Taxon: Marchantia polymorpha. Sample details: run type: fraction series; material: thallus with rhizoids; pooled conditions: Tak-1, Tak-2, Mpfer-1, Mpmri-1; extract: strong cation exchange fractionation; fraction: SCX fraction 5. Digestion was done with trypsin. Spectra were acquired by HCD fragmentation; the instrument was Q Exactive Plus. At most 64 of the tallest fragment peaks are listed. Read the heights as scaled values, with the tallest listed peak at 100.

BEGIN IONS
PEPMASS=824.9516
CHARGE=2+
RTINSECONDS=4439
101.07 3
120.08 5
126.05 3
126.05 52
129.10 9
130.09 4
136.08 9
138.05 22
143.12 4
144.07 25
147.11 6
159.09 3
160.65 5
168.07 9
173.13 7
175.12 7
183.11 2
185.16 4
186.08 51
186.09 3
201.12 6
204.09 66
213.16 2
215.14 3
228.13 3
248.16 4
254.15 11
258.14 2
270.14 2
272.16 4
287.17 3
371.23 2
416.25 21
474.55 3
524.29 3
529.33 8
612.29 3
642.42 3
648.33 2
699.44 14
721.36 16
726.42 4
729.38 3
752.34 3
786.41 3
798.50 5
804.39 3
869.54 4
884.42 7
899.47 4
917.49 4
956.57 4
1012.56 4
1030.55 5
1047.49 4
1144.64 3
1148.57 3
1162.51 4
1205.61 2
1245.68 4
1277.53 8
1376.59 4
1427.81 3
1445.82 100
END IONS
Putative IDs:
* SLTSTSAVGLLPATK, carrying O-linked sugar of composition HexNAc1 (+203.079 Da) at an undetermined site (very likely, 90%)
Precursor neutral mass: 1647.889 Da
Labelled peaks: 129.10 -> y1-H2O, 130.09 -> y1-NH3, 138.05 -> HexNAc fragment oxonium, 144.07 -> HexNAc fragment oxonium, 147.11 -> y1, 168.07 -> HexNAc-2H2O oxonium, 173.13 -> a2, 183.11 -> b2-H2O, 186.08 -> HexNAc-H2O oxonium, 201.12 -> b2, 204.09 -> HexNAc oxonium, 215.14 -> LT internal, 228.13 -> AVG internal, 248.16 -> y2, 258.14 -> SAV internal, 270.14 -> PAT internal, 416.25 -> y4, 529.33 -> y5, 642.42 -> y6, 699.44 -> y7, 729.38 -> b8-H2O, 798.50 -> y8, 869.54 -> y9, 899.47 -> b10-H2O, 917.49 -> b10, 956.57 -> y10, 1012.56 -> b11-H2O, 1144.64 -> y12, 1445.82 -> Y0